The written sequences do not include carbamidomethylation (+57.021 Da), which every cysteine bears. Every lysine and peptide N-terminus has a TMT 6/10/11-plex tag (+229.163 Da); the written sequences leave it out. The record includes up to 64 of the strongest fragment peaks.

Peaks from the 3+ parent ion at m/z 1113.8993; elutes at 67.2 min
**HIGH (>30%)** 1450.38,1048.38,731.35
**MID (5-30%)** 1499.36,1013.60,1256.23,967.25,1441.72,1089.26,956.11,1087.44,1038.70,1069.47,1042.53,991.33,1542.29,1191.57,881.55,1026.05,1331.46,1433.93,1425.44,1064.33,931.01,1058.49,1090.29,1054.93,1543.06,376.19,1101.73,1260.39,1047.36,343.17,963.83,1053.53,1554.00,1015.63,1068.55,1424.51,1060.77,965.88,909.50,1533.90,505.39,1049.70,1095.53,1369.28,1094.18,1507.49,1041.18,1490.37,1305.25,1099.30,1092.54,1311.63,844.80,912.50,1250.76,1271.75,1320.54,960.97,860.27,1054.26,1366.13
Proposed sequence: IPATEQTNQVIEKASDS[Phospho]EEPEEK
Chance of being right: 0.70
Next best: IPATEQTNQVIEKAS[Phospho]DSEEPEEK (prob. 0.30)
Same sequence; the site is what is uncertain.
Protein match: Endoplasmic reticulum junction formation protein lunapark (LNPK, Q9C0E8)
Protein positions: 370-392
Observed mass: 3338.676 Da
Fragment assignments (first sequence): 343.17 -> b1 | 376.19 -> y1 | 505.39 -> y2 | 731.35 -> y4 | 860.27 -> y5 | 909.50 -> y12-H3PO4++ | 956.11 -> b13++ | 991.33 -> b14++ | 1026.05 -> b15-H2O++ | 1058.49 -> y7-H3PO4 | 1064.33 -> y14++ | 1092.54 -> b16++ | 1191.57 -> b18-H3PO4++ | 1256.23 -> b19-H3PO4++ | 1260.39 -> y9-H3PO4 | 1311.63 -> b10 | 1331.46 -> y10-H3PO4 | 1366.13 -> y20-H3PO4++ | 1369.28 -> b21-H3PO4++ | 1433.93 -> b22-H3PO4++ | 1441.72 -> y21-H2O++ | 1450.38 -> y22-H3PO4++ or y21++ | 1490.37 -> y22-H2O++ | 1499.36 -> y22++ | 1554.00 -> b12

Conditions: The biological source of the sample is Homo sapiens. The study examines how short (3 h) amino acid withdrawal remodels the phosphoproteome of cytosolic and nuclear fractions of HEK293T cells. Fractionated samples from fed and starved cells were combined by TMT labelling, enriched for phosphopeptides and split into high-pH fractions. Sample conditions: strain: HEK293T; material: cells; extract: phosphopeptide enrichment (Fe-NTA); fraction: 5. The protease used was trypsin. Fragment spectra were generated by CID and measured on Orbitrap Fusion Lumos. Expect fragment mass errors of up to 0.5 m/z.